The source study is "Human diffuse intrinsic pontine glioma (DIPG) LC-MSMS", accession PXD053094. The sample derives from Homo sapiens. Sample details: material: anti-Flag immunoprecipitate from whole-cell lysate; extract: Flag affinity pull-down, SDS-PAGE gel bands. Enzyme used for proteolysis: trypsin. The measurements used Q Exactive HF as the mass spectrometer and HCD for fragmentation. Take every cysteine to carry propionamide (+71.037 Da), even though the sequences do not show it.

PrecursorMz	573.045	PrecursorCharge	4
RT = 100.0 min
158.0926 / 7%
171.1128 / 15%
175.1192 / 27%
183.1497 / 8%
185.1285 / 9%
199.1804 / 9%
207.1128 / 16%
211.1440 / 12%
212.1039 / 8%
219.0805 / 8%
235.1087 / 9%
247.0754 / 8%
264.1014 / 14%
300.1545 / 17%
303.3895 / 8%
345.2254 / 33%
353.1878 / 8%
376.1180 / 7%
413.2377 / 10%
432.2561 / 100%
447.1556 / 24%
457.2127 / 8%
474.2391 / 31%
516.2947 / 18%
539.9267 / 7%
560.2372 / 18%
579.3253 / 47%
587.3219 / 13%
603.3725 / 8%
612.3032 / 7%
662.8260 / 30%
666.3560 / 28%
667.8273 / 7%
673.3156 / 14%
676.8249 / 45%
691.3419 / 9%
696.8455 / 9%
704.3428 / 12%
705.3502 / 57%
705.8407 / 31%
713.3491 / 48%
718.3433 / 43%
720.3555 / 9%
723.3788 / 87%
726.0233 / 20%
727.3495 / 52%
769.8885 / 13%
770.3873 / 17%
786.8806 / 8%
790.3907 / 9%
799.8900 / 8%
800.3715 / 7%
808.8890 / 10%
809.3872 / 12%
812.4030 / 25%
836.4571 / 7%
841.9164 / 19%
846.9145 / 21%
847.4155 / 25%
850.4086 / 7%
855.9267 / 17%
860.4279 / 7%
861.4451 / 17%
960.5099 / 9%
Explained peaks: 158.0926 is y1-NH3 | 171.1128 is b2 | 175.1192 is y1 | 300.1545 is b3 | 345.2254 is y3 | 353.1878 is y7-H2O^2 | 413.2377 is b4 | 432.2561 is y4 | 579.3253 is y5 | 666.3560 is y6 | 673.3156 is y13^2 | 723.3788 is y7 | 799.8900 is y16-H2O^2 | 800.3715 is y16-NH3^2 | 808.8890 is y16^2 | 809.3872 is y16^2 isotope | 836.4571 is y8
Possible sequences:
1. LGELLFPSSLAGETLGSFSGLR + a calcium ion in place of two protons (+37.947 Da) (site open) (strong, 90%)
Precursor neutral mass: 2288.151 Da